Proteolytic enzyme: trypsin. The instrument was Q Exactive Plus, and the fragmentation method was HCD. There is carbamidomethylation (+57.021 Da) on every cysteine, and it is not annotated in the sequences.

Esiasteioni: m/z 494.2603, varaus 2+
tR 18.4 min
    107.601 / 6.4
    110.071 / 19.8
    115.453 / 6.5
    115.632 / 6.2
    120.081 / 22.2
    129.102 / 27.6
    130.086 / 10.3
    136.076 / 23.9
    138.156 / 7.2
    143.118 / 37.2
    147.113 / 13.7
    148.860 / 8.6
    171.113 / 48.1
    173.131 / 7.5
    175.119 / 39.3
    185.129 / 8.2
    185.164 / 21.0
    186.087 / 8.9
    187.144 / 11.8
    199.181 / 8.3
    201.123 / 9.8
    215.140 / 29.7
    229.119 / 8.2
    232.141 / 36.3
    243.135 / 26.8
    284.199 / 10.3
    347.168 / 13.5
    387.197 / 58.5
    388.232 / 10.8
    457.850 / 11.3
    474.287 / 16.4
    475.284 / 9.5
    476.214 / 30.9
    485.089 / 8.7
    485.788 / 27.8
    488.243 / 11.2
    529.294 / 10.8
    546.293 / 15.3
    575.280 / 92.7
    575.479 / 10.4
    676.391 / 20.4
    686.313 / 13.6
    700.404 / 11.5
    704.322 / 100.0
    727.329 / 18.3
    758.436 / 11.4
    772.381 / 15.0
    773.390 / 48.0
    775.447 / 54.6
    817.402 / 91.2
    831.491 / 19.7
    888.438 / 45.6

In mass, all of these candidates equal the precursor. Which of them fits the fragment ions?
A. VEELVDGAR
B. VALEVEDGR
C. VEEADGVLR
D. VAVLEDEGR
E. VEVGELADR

(B)
Matching b and y ions: 3 for A, 10 for B, 3 for C, 6 for D and 3 for E.

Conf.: 99%
Peak annotations: {"704.322": "y6", "575.280": "y5", "817.402": "y7", "171.113": "b2", "888.438": "y8", "175.119": "y1", "143.118": "a2", "232.141": "y2", "476.214": "y4", "215.140": "internal LE-CO", "243.135": "internal LE", "686.313": "y6-H2O", "347.168": "y3", "284.199": "b3", "201.123": "internal EV-CO", "185.129": "internal AL", "229.119": "internal EV"}